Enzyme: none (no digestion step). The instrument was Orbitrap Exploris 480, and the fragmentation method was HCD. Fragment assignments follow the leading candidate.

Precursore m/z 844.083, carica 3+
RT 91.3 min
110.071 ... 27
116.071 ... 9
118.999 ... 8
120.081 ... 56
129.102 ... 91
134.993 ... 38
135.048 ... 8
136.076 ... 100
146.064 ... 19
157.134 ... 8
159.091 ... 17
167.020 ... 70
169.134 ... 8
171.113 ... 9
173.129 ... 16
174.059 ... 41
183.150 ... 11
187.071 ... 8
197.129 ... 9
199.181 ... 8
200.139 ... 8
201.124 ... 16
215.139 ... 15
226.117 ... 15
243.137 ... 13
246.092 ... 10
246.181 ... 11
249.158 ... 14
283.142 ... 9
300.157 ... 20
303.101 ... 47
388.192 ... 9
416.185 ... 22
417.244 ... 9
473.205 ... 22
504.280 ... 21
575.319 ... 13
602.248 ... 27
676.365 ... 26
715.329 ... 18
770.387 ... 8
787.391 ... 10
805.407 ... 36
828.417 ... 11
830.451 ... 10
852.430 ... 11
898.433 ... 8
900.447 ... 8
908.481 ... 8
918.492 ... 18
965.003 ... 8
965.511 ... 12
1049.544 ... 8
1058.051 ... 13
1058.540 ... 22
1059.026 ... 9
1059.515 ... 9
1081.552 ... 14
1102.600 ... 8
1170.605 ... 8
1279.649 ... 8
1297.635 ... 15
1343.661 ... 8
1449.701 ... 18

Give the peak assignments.
ion	m/z
imm. Y	136.076
a1	146.064
internal LG	171.113
b1	174.059
internal GE	187.071
internal EL-28	215.139
internal EL	243.137
y2	246.181
internal ELG	300.157
b2	303.101
a3	388.192
b3	416.185
y4	417.244
b4	473.205
y5	504.280
y6	575.319
b5	602.248
y7	676.365
b6	715.329
y14^2	770.387
y8-18	787.391
y8	805.407
b7	828.417
y9	918.492
y17^2	965.003
y17^2 isotope	965.511
y10	1081.552
y12	1297.635
b12	1449.701

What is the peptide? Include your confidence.
[+42.0106]-MELGELLYNKSEYIETASGNKV
Assignment confidence: high